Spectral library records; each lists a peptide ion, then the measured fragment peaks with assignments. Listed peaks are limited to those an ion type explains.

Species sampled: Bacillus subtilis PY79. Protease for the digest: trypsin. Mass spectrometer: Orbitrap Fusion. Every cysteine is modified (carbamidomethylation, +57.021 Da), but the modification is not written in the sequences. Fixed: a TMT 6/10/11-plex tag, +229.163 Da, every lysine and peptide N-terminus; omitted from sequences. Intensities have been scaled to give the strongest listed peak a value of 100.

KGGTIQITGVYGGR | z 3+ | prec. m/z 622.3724
136.076,18.6 "immonium Y"
158.093,16.0 "y1-NH3"
175.120,19.5 "y1"
230.171,59.5 "tag ion"
272.137,15.8 "y3-NH3"
289.163,9.3 "y3"
435.200,20.2 "y4-NH3"
452.227,22.3 "y4"
522.337,56.0 "b6(2+)"
578.880,8.7 "b7(2+)"
587.431,11.9 "b1"
608.317,40.2 "y6"
657.914,12.2 "b9(2+)"
673.479,8.2 "a3"
701.472,19.7 "b3"
709.366,67.5 "y7"
774.524,81.5 "a4"
802.522,100.0 "b4"
822.450,22.7 "y8"
887.615,63.7 "a5"
915.607,67.5 "b5"
950.508,16.2 "y9"
Assignment confidence: 99%